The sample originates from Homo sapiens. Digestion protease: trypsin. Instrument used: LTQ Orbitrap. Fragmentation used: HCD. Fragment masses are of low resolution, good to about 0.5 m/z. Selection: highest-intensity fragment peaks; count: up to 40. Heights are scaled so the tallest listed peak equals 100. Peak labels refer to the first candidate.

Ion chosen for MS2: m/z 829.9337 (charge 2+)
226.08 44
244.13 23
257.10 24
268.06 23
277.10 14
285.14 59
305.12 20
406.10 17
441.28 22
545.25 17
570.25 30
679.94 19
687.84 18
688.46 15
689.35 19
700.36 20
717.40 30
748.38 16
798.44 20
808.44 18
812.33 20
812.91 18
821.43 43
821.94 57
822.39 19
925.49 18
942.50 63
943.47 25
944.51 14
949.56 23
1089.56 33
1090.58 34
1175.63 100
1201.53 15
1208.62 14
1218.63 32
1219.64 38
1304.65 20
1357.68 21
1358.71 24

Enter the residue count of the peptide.
Residue count: 12.

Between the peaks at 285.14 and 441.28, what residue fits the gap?
Spacing 156.14 -> arginine (R), residue mass 156.10.

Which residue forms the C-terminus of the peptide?
That is arginine (R).

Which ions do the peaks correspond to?
942.50 is y7, 1089.56 is y8 +F, 1218.63 is y9 +E, 687.84 is y10(2+) +R, 285.14 is b2 +FH, 441.28 is b3 +R, 305.12 is y2-NH3, 1201.53 is y9-NH3, 1357.68 is y10-NH3, 268.06 is b2-NH3, 1219.64 is b9-NH3, 257.10 is a2, 689.35 is a5, 1208.62 is a9, 545.25 is y8(2+) or b8(2+), 570.25 is y4 or b4, 700.36 is b5-NH3 or y5-NH3, 717.40 is y5 or b5, 925.49 is b7-NH3 or y7-NH3, 943.47 is y7 isotope

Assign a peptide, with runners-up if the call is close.
FHREFPKFFTFR (99%)